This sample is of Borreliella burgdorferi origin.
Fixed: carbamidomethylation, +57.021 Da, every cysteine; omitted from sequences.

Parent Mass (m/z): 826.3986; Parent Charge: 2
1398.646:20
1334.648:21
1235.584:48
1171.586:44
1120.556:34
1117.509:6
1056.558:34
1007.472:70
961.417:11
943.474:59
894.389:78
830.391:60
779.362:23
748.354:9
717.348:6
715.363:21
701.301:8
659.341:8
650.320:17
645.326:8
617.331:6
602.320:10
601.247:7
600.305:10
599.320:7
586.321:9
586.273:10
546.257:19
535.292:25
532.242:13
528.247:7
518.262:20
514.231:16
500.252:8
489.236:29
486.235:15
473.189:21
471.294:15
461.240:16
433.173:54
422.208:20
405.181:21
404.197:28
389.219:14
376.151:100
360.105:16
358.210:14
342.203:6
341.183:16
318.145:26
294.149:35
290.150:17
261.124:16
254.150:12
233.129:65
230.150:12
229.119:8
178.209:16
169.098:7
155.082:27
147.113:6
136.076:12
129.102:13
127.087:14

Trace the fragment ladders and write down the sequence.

A neutral mass of 1650.783 Da follows from the precursor at m/z 826.3986 with charge 2+.

The y ions, taken from the C-terminus, build up from water plus a proton (19.018):
y1 147.113: +128.095 = K
y2 294.149: +147.036 = M(+15.99)
y3 422.208: +128.059 = Q
y4 535.292: +113.084 = L/I
y5 650.320: +115.028 = D
y6 779.362: +129.042 = E
y7 894.389: +115.027 = D
y8 1007.472: +113.083 = L/I
y9 1120.556: +113.084 = L/I
y10 1235.584: +115.028 = D
y11 1398.646: +163.062 = Y
Interval from the last y ion to the full peptide (MH+): 253.14 = a gap that may be P + R (this step gives no order)

b series, N-terminal end first, starting from the mass of a proton (1.007):
b ion 254.150: +253.143 = a gap that may be P + R (this step gives no order)
b ion 532.242: +278.092 = a gap that may be D + Y, or F + M, or M + M(+15.99) (this step gives no order)
b ion 645.326: +113.084 = L/I
b ion 1117.509: +472.183 = residues not identified by this step

Together the steps give {253.143}YDLLDEDLQM[Oxidation]K, with each open stretch written as its mass. Each L may be isoleucine.

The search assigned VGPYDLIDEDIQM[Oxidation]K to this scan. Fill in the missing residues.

253.143: VGP, 253.143 by calculation
Its calculated mass is 1650.781 Da, and the precursor gives 1650.783.

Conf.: 99%
Labelled peaks:
129.102 → a2
136.076 → imm. Y
147.113 → y1
230.150 → y2-CH4SO
254.150 → b3
294.149 → y2
318.145 → internal-GPY
342.203 → internal-DLI
358.210 → y3-CH4SO
360.105 → internal-DED
376.151 → internal-PYD
404.197 → y3-H2O
405.181 → y3-NH3
422.208 → y3
433.173 → internal-GPYD
471.294 → y4-CH4SO
473.189 → internal-IDED
489.236 → internal-PYDL
514.231 → b5-H2O
518.262 → y4-NH3
532.242 → b5
535.292 → y4
586.321 → y5-CH4SO
602.320 → internal-PYDLI
617.331 → a6
645.326 → b6
650.320 → y5
715.363 → y6-CH4SO
717.348 → internal-PYDLID
748.354 → y12++
779.362 → y6
830.391 → y7-CH4SO
894.389 → y7
943.474 → y8-CH4SO
1007.472 → y8
1056.558 → y9-CH4SO
1117.509 → b10
1120.556 → y9
1171.586 → y10-CH4SO
1235.584 → y10
1334.648 → y11-CH4SO
1398.646 → y11